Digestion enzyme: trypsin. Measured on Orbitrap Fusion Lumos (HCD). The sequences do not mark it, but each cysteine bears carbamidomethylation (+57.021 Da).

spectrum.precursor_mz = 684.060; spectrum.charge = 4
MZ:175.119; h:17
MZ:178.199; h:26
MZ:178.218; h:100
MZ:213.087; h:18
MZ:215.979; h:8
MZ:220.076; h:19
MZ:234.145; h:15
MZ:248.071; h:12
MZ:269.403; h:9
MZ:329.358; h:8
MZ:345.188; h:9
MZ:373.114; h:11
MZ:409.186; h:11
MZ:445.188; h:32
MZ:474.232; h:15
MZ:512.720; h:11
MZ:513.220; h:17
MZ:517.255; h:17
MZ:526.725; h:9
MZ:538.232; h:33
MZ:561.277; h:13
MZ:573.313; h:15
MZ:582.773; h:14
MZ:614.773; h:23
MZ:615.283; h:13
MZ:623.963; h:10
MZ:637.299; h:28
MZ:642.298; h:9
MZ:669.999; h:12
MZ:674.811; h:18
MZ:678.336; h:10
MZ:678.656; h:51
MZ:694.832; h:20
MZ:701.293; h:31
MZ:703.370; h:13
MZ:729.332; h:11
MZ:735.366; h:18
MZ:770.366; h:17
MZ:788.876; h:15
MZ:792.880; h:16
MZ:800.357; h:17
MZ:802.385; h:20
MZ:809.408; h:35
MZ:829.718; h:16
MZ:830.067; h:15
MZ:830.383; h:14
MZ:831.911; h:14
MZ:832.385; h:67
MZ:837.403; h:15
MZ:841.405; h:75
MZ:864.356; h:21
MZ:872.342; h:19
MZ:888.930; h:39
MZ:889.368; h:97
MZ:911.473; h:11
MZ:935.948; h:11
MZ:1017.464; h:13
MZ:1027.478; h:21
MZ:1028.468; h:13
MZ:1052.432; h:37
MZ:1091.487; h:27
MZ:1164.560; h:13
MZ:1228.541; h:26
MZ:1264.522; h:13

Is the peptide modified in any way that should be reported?
Yes, modified as follows: oxidation on M21.

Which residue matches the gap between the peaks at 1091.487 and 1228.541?
Delta = 137.054; match: histidine (H) (residue mass 137.059).

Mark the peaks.
175.119: y1 +R
409.186: y3 +SM[Oxidation]
538.232: y4 +E
701.293: y5 +Y
864.356: y6 +Y
1091.487: y9 +GGL
1228.541: y10 +H
614.773: y10++
735.366: y12++ +IK
792.880: y13++ +D
841.405: y14++ +P
561.277: y14+++
248.071: b2 +CS
517.255: b4 +LR
889.368: b7 +PCD
445.188: b7++
1052.432: b8 +Y
526.725: b8++
1264.522: b10 +PD
623.963: b16+++
345.188: y3-CH4SO
474.232: y4-CH4SO
637.299: y5-CH4SO
800.357: y6-CH4SO
582.773: y10-CH4SO++
703.370: y12-CH4SO++
809.408: y14-CH4SO++
872.342: b7-NH3
220.076: a2
213.087: internal-PD

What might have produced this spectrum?
#1 CSLRPCDYPDIKHGGLYYESM[Oxidation]R | 0.99

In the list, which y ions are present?
y1, y3, y4, y5, y6, y9, y10, y12, y13 and y14.

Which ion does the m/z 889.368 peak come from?
Ion: b7. m/z: 889.368. Corresponds to the first 7 residues (CSLRPCD), charge 1+.

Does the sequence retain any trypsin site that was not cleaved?
Yes, 1; the enzyme did not cut after K12.